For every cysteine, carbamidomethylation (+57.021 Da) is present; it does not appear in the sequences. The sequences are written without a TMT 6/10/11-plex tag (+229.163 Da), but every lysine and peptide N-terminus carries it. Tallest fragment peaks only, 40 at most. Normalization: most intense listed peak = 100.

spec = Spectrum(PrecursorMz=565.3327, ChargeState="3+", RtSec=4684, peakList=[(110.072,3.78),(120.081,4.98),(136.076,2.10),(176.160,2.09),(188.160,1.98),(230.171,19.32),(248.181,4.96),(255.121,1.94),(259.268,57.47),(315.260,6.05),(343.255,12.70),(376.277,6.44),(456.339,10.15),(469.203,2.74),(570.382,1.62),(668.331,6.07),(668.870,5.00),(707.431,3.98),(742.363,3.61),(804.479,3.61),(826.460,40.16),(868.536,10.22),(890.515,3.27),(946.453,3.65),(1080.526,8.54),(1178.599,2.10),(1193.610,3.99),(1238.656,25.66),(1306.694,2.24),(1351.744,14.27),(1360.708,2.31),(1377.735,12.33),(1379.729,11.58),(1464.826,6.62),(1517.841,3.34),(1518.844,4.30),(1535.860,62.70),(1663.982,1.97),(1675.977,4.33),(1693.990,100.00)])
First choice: LLPLSDLGSGGGK with a sodium ion in place of a proton (+21.982 Da) (unlocalised)
Match confidence: very low
Peak identities:
| m/z | ion |
|---|---|
| 230.171 | whole tag |
| 315.260 | a1 |
| 343.255 | b1 |
| 376.277 | y1 |
| 456.339 | b2 |
| 804.479 | y7 |
| 890.515 | b6 |
| 1238.656 | y11 |
| 1351.744 | y12 |
| 1693.990 | p |

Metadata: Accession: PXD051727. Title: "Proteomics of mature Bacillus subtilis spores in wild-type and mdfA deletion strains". Species sampled: Bacillus subtilis PY79. The sample: strain: PY79; material: mature spores; extract: high pH reversed-phase peptide fraction; fraction: 6. Proteolysis was carried out with trypsin. For these measurements the instrument was Orbitrap Fusion.